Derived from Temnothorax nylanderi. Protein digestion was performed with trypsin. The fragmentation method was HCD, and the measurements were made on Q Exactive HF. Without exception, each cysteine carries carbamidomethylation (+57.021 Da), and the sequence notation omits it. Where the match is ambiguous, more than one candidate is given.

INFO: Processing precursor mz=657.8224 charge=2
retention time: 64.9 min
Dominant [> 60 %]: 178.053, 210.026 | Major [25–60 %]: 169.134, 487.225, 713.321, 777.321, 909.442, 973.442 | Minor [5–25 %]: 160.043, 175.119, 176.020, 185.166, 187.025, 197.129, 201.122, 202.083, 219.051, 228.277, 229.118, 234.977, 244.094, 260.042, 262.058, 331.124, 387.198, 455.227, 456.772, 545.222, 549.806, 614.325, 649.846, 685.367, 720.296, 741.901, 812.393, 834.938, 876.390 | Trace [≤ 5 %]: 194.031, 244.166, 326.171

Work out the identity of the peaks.
y7 = 777.321, y9-CH4SO = 909.442, y9^2 = 487.225, y9 = 973.442, y7-CH4SO = 713.321, b2 = 229.118, y8 = 876.390, y1 = 175.119, y8-CH4SO = 812.393, y9-CH4SO^2 = 455.227, a2 = 201.122, y3 = 387.198, internal GGE = 244.094, y6 = 720.296, internal DIP = 326.171

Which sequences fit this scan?
1. LDIPVGGEM[+15.9949]PDR (prob. 99%)